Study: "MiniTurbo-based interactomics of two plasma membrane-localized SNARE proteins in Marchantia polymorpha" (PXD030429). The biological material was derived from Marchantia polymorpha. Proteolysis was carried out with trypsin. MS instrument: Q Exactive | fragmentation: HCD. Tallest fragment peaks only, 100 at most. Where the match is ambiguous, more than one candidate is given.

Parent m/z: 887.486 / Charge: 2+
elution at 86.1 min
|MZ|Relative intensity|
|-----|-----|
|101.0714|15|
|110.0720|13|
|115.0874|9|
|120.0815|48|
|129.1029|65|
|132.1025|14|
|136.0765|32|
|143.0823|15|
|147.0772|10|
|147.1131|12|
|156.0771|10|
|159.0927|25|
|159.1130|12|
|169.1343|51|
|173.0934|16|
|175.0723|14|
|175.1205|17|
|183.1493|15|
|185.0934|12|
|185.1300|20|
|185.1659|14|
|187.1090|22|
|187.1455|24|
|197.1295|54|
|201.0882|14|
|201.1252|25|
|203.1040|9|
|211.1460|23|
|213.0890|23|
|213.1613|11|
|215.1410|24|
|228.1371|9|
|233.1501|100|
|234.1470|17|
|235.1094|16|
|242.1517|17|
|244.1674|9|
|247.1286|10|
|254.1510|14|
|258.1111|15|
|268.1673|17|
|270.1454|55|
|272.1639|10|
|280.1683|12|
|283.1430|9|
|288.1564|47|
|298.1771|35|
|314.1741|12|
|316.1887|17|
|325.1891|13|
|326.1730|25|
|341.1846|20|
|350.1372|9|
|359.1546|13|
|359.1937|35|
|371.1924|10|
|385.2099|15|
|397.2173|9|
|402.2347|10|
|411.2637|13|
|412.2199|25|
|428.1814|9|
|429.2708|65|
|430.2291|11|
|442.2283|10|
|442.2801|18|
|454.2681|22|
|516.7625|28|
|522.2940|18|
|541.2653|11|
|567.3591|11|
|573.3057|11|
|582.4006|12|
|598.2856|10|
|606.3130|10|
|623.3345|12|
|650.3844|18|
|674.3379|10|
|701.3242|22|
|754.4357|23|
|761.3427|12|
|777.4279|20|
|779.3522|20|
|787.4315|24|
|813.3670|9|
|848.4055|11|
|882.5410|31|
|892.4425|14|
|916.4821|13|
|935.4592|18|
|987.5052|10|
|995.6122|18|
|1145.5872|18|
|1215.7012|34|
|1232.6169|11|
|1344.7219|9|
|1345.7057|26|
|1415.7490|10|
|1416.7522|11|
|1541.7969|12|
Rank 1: SSLAAEGYIKPDLPVTI [0.99]
Chemical formula: C81H132N18O26; Matched intensity: 44%; Bonds covered: 12 of 16; Neutral mass: 1772.957 Da
Fragment ions: 132.10 y(1) | 136.08 immonium Y | 147.08 a(2) | 175.07 b(2) | 215.14 y(2)-H2O | 233.15 y(2) | 258.11 int(AEG) | 270.15 b(3)-H2O | 280.17 int(PVT-H2O) | 288.16 b(3) | 298.18 int(PVT) | 326.17 int(PDL) | 341.18 b(4)-H2O | 350.14 int(EGY) | 359.19 b(4) | 385.21 int(LAAE) | 402.23 a(5) | 411.26 y(4)-H2O | 412.22 b(5)-H2O | 429.27 y(4) | 430.23 b(5) | 454.27 int(IKPD) | 522.29 int(PDLPV) | 541.27 b(6)-H2O | 598.29 b(7)-H2O | 754.44 y(7) | 761.34 b(8)-H2O | 779.35 b(8) | 882.54 y(8) | 892.44 b(9) | 995.61 y(9) | 1215.70 y(11) | 1232.62 b(12) | 1344.72 y(12) | 1345.71 b(13) | 1541.80 b(15)